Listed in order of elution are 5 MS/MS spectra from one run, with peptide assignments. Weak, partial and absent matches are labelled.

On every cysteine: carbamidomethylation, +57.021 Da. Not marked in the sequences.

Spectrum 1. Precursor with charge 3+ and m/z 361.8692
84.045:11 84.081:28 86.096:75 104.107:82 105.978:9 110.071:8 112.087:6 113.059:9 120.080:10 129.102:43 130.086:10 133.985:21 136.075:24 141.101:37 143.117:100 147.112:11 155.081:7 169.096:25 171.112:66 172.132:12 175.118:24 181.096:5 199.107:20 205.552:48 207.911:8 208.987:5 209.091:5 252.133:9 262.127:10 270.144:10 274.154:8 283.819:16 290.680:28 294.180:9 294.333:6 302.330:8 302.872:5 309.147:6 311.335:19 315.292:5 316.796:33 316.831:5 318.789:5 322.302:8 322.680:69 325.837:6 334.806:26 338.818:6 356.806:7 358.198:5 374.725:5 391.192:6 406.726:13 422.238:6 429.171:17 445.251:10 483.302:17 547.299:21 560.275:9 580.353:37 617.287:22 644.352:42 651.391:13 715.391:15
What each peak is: 175.118 [y1+] | 547.299 [y4+] | 274.154 [y4++] | 644.352 [y5+] | 322.680 [y5++] | 715.391 [y6+] | 358.198 [y6++] | 406.726 [y7++] | 171.112 [b2+] | 483.302 [y4-CH4SO+] | 580.353 [y5-CH4SO+] | 290.680 [y5-CH4SO++] | 651.391 [y6-CH4SO+] | 374.725 [y7-CH4SO++] | 422.238 [b5-H2O+] | 143.117 [a2+] | 252.133 [internal TPA-H2O] | 270.144 [internal TPA] | 84.081 [imm(K-NH3)] | 112.087 [imm(R-NH3)]
Assignment: AVTPAPPM[Oxidation]KR
Match probability: 0.99
Elemental formula: C47H82N14O13S
Calculated mass: 1082.5907 Da
Source protein: NADH dehydrogenase [ubiquinone] 1 alpha subcomplex subunit 7 (Ndufa7, Q9Z1P6)

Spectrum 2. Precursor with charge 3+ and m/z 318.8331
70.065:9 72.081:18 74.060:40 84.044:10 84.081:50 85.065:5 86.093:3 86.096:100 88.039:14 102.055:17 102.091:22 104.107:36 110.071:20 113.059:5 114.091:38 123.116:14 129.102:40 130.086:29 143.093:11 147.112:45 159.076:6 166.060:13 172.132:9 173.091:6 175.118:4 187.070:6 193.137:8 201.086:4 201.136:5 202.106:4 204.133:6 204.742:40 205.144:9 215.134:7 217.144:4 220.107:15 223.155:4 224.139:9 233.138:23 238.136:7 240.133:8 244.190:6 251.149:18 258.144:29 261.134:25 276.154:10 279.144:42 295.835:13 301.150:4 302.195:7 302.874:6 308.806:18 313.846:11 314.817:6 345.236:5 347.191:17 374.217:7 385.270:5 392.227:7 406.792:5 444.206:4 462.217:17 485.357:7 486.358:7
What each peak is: 147.112 [y1+] | 74.060 [y1++] | 276.154 [y2+] | 347.191 [y3+] | 462.217 [y4+] | 279.144 [b2+] | 392.227 [b3+] | 129.102 [y1-H2O+] | 130.086 [y1-NH3+] | 258.144 [y2-H2O+] | 444.206 [y4-H2O+] | 261.134 [b2-H2O+] | 374.217 [b3-H2O+] | 238.136 [b4-H2O++] | 114.091 [a1+] | 251.149 [a2+] | 159.076 [internal DA-CO] | 173.091 [internal AE-CO] | 187.070 [internal DA] | 201.086 [internal AE] | 72.081 [imm(V)] | 84.044 [imm(E-H2O)] | 84.081 [imm(K-NH3)] | 86.096 [imm(L/I)] | 88.039 [imm(D)] | 102.055 [imm(E)] | 110.071 [imm(H)]
Assignment: [Acetyl]-VHLTDAEK
Match probability: 0.99
Elemental formula: C41H67N11O15
Calculated mass: 953.4818 Da

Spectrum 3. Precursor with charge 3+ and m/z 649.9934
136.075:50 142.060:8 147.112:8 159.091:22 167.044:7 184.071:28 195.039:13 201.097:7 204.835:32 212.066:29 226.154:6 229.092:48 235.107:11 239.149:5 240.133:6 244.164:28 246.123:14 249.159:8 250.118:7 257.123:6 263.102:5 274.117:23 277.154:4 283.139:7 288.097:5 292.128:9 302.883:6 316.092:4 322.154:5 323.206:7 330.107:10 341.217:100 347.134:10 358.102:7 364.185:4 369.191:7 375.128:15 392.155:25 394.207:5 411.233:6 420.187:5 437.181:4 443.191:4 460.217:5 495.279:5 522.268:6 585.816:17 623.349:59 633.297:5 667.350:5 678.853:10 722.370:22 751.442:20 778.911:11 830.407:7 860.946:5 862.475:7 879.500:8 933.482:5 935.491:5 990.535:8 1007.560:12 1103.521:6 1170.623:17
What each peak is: none
Assignment: no confident match

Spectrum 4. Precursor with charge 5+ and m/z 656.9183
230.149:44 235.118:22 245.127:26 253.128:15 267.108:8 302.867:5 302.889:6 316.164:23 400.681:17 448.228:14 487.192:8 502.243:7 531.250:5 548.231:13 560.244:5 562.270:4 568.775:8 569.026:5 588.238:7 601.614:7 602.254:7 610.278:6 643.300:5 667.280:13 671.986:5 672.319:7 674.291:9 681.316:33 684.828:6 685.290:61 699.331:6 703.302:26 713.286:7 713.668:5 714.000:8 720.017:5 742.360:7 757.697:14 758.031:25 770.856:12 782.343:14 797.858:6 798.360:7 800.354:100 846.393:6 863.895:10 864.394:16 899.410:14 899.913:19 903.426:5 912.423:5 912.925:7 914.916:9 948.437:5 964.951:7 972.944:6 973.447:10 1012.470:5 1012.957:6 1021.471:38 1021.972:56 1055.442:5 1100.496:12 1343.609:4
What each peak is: 253.128 [y2+] | 602.254 [y5+] | 703.302 [y6+] | 800.354 [y7+] | 400.681 [y7++] | 230.149 [b2+] | 903.426 [b8+] | 912.423 [b16++] | 757.697 [b20+++] | 235.118 [y2-H2O+] | 685.290 [y6-H2O+] | 782.343 [y7-H2O+] | 672.319 [y12-NH3++] | 316.164 [internal PFA] | 448.228 [internal NPHV] | 487.192 [internal GYEH] | 502.243 [internal PFAW] | 548.231 [internal PTGYE] | 674.291 [internal PFAWGD] | 758.031 [b20+++ isotope] | 912.925 [b16++ isotope]
Assignment: TKPFAWGDGNHTLFHNPHVNPLPTGYEHP
Match probability: 0.90
Elemental formula: C152H210N42O41
Calculated mass: 3279.5639 Da
Source protein: Cytochrome c oxidase subunit 6A2, mitochondrial (Cox6a2, P43023)

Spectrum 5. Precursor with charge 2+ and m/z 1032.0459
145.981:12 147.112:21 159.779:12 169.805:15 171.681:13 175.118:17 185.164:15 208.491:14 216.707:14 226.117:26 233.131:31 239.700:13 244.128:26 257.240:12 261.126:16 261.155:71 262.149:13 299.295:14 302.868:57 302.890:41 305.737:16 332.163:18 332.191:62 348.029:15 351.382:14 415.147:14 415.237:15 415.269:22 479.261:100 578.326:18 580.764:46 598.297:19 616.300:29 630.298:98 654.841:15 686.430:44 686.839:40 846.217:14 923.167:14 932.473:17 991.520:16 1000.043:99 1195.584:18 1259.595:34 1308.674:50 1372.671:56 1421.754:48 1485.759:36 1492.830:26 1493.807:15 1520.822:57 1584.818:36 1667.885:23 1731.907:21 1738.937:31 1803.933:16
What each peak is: 147.112 [y1+] | 261.155 [y2+] | 332.191 [y3+] | 479.261 [y4+] | 578.326 [y5+] | 261.126 [b2+] | 332.163 [b3+] | 580.764 [b10++] | 1259.595 [b11+] | 630.298 [b11++] | 1372.671 [b12+] | 686.839 [b12++] | 1485.759 [b13+] | 1584.818 [b14+] | 1731.907 [b15+] | 244.128 [y2-NH3+] | 1195.584 [b11-CH4SO+] | 1308.674 [b12-CH4SO+] | 1421.754 [b13-CH4SO+] | 1520.822 [b14-CH4SO+] | 1667.885 [b15-CH4SO+] | 1738.937 [b16-CH4SO+] | 233.131 [a2+] | 1000.043 [precursor-CH4SO++]
Assignment: M[Oxidation]LAEDELRDAVLLVFANK
Match probability: 0.99
Elemental formula: C91H151N23O29S
Calculated mass: 2062.0769 Da

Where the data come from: Organism: Mus musculus. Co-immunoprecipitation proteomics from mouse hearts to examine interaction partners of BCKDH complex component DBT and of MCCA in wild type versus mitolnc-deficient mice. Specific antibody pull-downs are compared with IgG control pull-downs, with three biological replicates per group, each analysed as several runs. The sample: treatment: anti-DBT antibody pull-down. Proteins were proteolysed with trypsin. Fragmentation was carried out by HCD, with Q Exactive as the instrument.